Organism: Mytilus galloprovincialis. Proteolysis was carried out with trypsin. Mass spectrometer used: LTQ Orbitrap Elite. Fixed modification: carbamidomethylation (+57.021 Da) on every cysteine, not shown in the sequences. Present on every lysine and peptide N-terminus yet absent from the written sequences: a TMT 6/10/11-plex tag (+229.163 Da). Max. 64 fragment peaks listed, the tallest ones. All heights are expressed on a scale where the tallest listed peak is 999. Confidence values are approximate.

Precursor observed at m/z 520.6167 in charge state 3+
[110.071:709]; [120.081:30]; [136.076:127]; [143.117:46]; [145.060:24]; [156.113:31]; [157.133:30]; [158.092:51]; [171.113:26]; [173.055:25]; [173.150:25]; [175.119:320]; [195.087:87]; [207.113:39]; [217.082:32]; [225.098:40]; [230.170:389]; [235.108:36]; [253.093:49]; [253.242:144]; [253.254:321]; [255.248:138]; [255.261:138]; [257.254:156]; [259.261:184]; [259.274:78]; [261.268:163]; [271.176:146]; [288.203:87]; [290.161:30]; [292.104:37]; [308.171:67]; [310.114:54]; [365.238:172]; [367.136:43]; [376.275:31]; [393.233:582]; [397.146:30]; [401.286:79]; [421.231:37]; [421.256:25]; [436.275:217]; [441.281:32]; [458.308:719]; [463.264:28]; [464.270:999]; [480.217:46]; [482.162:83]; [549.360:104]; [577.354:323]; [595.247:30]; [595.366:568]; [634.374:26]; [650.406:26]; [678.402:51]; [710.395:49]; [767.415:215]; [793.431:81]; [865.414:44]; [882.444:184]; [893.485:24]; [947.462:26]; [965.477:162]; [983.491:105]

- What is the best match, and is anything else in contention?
  YALTN(+0.98)GDHGIIR 99%

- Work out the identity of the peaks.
  464.270 = b2; 458.308 = y4; 110.071 = imm(H); 393.233 = b1; 595.366 = y5; 230.170 = whole tag; 577.354 = b3; 175.119 = y1; 436.275 = a2; 767.415 = y7; 882.444 = y8; 365.238 = a1; 965.477 = b7; 271.176 = y2-NH3; 136.076 = imm(Y); 983.491 = y9; 549.360 = a3; 288.203 = y2; 195.087 = internal-HG; 793.431 = b5; 401.286 = y3; 308.171 = internal-HGI; 310.114 = internal-GDH; 678.402 = b4; 158.092 = y1-NH3; 253.093 = internal-DH; 710.395 = y6; 143.117 = internal-GI-CO; 865.414 = y8-NH3; 367.136 = internal-GDHG; 225.098 = internal-DH-CO; 217.082 = internal-TN(+0.98); 441.281 = y4-NH3; 650.406 = a4; 171.113 = internal-GI; 947.462 = b7-H2O; 421.256 = internal-HGII; 173.055 = internal-N(+0.98)G; 145.060 = internal-N(+0.98)G-CO

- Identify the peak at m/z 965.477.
  The ion b7 gives the peak at m/z 965.477; it corresponds to the first 7 residues (YALTNGD), charge 1+.